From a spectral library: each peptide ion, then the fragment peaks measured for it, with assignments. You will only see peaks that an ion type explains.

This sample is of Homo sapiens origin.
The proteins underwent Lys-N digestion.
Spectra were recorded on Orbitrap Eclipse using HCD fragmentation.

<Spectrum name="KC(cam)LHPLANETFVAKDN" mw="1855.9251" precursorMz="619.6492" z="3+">
<data>
  <p mz="120.081" I="327" assignment="Imm-F"/>
  <p mz="200.140" I="285" assignment="AK internal"/>
  <p mz="315.165" I="175" assignment="AKD internal"/>
  <p mz="375.208" I="173" assignment="b6^2"/>
  <p mz="376.183" I="379" assignment="y3"/>
  <p mz="410.729" I="240" assignment="b7^2"/>
  <p mz="411.181" I="150" assignment="C(cam)LH internal"/>
  <p mz="447.219" I="566" assignment="y4"/>
  <p mz="467.749" I="383" assignment="b8^2"/>
  <p mz="511.277" I="194" assignment="a4"/>
  <p mz="532.266" I="191" assignment="b9^2"/>
  <p mz="539.275" I="999" assignment="b4"/>
  <p mz="546.291" I="263" assignment="y5"/>
  <p mz="573.791" I="313" assignment="b10-18^2"/>
  <p mz="582.797" I="169" assignment="b10^2"/>
  <p mz="693.356" I="251" assignment="y6"/>
  <p mz="749.414" I="168" assignment="b6"/>
  <p mz="794.397" I="163" assignment="y7"/>
  <p mz="1164.595" I="145" assignment="b10"/>
</data>
</Spectrum>
Confidence: 99%